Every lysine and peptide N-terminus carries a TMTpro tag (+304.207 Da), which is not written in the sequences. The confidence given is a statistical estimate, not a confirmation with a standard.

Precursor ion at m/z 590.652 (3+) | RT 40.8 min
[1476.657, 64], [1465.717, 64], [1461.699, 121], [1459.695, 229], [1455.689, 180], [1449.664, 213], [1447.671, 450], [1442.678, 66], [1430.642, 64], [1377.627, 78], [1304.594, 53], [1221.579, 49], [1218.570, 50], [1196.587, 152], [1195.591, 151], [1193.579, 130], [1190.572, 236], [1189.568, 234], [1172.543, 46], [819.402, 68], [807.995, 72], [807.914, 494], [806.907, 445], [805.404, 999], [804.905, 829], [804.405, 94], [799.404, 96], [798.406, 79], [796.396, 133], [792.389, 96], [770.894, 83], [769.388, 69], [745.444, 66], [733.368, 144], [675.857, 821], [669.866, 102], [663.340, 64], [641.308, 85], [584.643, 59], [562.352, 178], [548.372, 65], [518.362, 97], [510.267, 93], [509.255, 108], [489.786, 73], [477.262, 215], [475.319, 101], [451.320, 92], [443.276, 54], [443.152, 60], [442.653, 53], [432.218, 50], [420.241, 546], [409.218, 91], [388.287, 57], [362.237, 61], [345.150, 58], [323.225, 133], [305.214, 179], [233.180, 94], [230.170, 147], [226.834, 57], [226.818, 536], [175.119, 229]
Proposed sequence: N[+0.9840]GWENKQER [99%]
Intensity explained: 22% | Precursor neutral mass: 1768.934 Da | Stretches of unproven order: N5-K6, Q7-E8
Annotated peaks: y8++ 675.857, b1 420.241, y1 175.119, b2 477.262, tag ion 305.214, b6++ 669.866, b4 792.389, y5++ 489.786, b3 663.340, parent-H2O+++ 584.643, y3 432.218

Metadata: Digestion enzyme: trypsin. Instrument for these spectra: Orbitrap Fusion Lumos.